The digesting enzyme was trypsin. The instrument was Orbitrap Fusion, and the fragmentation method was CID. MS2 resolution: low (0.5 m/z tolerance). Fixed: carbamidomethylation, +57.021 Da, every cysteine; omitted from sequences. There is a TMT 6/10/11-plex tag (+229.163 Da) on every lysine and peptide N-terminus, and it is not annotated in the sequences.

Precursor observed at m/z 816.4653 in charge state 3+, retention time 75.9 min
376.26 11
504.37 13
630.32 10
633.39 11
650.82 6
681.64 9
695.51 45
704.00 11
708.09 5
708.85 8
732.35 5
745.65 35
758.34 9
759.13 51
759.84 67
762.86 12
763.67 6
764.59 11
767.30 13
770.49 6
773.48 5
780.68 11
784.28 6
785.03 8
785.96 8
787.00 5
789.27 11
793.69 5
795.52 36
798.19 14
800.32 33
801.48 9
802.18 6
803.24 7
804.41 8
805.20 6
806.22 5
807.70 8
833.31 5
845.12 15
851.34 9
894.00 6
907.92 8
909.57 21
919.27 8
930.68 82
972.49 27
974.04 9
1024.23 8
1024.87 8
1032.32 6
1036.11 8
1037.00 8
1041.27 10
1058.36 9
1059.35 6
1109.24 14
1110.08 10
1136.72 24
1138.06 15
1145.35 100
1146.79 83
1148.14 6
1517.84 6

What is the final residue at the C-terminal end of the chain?
K, lysine.

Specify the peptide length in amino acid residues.
It contains 15 residues.

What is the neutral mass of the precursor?
2446.374 Da, obtained as 3 × (m/z − 1.00728).

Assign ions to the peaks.
m/z 376.26: y(1)
m/z 504.37: y(2)
m/z 630.32: b(4)
m/z 633.39: y(3)
m/z 695.51: b(8)++
m/z 708.85: y(8)++
m/z 759.84: b(9)++
m/z 845.12: y(10)++
m/z 851.34: b(11)++
m/z 907.92: b(12)++
m/z 909.57: y(11)++
m/z 919.27: b(6)
m/z 930.68: y(6)
m/z 972.49: b(13)++
m/z 974.04: y(12)++
m/z 1024.87: y(13)++
m/z 1517.84: b(9)

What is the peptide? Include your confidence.
GITEECLKQPSLEQK
Certainty: 0.99

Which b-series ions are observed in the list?
b4, b6, b8, b9, b11, b12 and b13.